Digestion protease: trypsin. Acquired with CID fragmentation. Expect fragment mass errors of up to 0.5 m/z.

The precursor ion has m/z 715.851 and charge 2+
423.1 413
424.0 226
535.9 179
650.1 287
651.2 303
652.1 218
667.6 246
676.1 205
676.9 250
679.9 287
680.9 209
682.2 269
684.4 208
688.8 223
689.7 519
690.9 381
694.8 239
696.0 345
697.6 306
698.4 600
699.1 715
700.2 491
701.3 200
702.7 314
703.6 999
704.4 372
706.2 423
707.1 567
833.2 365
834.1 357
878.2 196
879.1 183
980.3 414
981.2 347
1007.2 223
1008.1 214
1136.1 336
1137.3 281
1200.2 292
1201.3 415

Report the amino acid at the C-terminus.
Arginine (R)

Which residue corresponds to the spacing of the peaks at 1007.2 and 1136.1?
They sit 128.9 apart, and that matches glutamate (E) (residue mass 129.0).

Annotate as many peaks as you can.
* 423.1 = y3
* 1136.1 = y9
* 650.1 = y5
* 1007.2 = y8
* 878.2 = y7 or b7-NH3
* 535.9 = y4 or b4-NH3

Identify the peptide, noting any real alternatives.
FFEEDLNIFTR
Confidence: 99%